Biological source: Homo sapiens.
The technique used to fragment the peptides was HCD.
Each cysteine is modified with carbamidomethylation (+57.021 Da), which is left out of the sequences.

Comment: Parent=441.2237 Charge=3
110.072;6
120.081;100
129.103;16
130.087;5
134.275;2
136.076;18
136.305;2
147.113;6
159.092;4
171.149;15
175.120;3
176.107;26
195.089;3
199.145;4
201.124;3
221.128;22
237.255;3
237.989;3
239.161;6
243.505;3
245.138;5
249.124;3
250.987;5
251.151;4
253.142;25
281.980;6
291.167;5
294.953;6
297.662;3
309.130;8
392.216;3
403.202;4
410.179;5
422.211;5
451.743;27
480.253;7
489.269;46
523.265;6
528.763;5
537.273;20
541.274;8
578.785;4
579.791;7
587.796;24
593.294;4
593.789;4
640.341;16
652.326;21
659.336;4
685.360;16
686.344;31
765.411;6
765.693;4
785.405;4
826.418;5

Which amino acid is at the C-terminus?
It is lysine (K).

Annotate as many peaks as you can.
147.113 (y1+ +K) | 291.167 (y3+ +GS) | 392.216 (y4+ +T) | 489.269 (y5+ +P) | 245.138 (y5++) | 652.326 (y6+ +Y) | 765.411 (y7+ +L) | 451.743 (y8++ +H) | 480.253 (y9++ +G) | 537.273 (y10++ +N) | 587.796 (y11++ +T) | 249.124 (b2+ +FT) | 129.103 (y1-H2O+) | 130.087 (y1-NH3+) | 528.763 (y10-NH3++) | 578.785 (y11-H2O++) | 221.128 (a2+) | 195.089 (internal GH) | 251.151 (internal HL) | 309.130 (internal NGH) | 410.179 (internal TNGH) | 110.072 (immonium H) | 120.081 (immonium F) | 136.076 (immonium Y)

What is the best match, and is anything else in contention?
FTNGHLYPTGSK (0.99)

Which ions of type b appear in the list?
b2.

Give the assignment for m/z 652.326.
That peak, m/z 652.326, is y6+: the last 6 residues (YPTGSK), charge 1+.

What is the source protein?
V-set and immunoglobulin domain-containing protein 2 (VSIG2, Q96IQ7), residues 77 to 88.